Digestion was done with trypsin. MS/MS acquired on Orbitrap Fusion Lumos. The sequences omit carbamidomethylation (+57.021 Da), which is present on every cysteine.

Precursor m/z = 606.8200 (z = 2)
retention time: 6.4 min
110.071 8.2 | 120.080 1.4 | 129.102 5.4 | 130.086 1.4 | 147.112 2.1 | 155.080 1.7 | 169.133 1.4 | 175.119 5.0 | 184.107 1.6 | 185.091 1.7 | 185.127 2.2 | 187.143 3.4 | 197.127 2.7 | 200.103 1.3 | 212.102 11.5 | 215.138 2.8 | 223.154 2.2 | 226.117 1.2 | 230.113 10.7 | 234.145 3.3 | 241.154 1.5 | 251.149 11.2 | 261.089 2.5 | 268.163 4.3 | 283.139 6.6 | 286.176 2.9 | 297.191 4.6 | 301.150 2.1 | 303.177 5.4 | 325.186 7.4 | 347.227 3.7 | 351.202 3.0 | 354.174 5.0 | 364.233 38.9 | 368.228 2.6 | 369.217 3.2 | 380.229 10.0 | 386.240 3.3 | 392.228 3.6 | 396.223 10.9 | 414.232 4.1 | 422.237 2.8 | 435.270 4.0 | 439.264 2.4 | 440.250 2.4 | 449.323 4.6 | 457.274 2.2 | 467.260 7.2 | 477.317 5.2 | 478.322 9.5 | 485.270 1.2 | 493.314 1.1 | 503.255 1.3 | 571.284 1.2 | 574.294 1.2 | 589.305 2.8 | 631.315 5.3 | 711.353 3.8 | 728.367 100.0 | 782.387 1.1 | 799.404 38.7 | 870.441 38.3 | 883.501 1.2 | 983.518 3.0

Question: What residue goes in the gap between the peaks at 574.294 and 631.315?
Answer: That is a gap of 57.021, so it matches glycine (G) (residue mass 57.021).

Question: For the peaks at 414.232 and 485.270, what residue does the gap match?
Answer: Spacing 71.038 -> alanine (A), residue mass 71.037.

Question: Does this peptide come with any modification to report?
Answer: No reportable modification.

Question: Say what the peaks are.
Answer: 175.119 = y1 +R, 303.177 = y3 +GA, 503.255 = y5 +AE, 574.294 = y6 +A, 631.315 = y7 +G, 728.367 = y8 +P, 799.404 = y9 +A, 870.441 = y10 +A, 983.518 = y11 +L, 230.113 = b3 +GAT, 414.232 = b5 +LA, 485.270 = b6 +A, 212.102 = b3-H2O, 325.186 = b4-H2O, 396.223 = b5-H2O, 467.260 = b6-H2O, 386.240 = a5, 457.274 = a6, 155.080 = internal-PG, 185.127 = internal-LA, 187.143 = internal-TL-CO, 197.127 = internal-TL-H2O, 200.103 = internal-GAA, 215.138 = internal-TL, 226.117 = internal-APG, 268.163 = internal-ATL-H2O, 286.176 = internal-ATL

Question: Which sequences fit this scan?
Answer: GATLAAPGAAEGAR (very strong)